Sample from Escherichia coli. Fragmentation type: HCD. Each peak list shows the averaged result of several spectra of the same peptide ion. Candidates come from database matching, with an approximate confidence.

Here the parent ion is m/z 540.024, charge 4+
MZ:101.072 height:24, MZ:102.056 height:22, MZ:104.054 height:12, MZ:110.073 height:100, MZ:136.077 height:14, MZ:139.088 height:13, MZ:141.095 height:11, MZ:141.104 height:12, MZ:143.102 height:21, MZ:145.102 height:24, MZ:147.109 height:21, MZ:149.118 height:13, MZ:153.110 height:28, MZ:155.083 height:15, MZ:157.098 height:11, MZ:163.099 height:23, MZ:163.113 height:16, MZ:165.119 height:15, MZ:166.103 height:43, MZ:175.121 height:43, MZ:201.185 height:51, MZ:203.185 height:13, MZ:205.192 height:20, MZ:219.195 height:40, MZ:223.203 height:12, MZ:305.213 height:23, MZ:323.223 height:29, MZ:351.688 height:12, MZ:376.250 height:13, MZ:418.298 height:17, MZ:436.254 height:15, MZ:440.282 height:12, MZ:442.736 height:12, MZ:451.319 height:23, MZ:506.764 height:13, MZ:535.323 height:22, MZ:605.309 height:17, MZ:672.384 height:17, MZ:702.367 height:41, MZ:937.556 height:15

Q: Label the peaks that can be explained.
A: 101.07 is Q immonium | 102.06 is E immonium | 104.05 is M immonium | 110.07 is H immonium | 175.12 is y1 | 305.21 is whole tag | 351.69 is y6++ | 436.25 is b1 | 442.74 is b5++ | 506.76 is b6++ | 535.32 is b2 | 605.31 is y5 | 672.38 is b3 | 702.37 is y6

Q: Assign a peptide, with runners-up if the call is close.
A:
1. (+304.21)-MVHPDQSEQVPGMIER, 0.99

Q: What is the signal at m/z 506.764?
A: That's b6++ at m/z 506.764, in other words the first 6 residues (MVHPDQ), charge 2+.

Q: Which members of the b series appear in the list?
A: b1, b2, b3, b5 and b6.